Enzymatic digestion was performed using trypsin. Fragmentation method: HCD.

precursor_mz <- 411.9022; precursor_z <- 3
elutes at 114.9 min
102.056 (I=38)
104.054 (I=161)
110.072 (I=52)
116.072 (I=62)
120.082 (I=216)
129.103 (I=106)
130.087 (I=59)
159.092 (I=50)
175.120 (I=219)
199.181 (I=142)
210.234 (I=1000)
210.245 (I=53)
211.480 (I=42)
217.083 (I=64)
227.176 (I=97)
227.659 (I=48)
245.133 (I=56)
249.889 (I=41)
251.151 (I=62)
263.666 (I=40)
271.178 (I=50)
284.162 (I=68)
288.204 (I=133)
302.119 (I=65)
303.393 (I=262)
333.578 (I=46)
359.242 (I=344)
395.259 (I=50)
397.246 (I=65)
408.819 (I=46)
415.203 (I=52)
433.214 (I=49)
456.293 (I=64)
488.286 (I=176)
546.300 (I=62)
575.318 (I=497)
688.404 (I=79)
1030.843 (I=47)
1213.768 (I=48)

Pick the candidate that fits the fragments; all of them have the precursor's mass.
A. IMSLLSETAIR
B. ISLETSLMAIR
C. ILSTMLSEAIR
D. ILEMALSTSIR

C: ILSTMLSEAIR.

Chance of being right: 99%
Ions assigned: 175.120 -> y_1 +R, 288.204 -> y_2 +I, 359.242 -> y_3 +A, 488.286 -> y_4 +E, 575.318 -> y_5 +S, 688.404 -> y_6 +L, 227.176 -> b_2 +IL, 546.300 -> b_5 +STM, 271.178 -> y_2-NH3, 397.246 -> b_4-H2O, 199.181 -> a_2, 217.083 -> SE internal, 245.133 -> ML internal, 433.214 -> LSTM internal, 102.056 -> imm(E), 104.054 -> imm(M)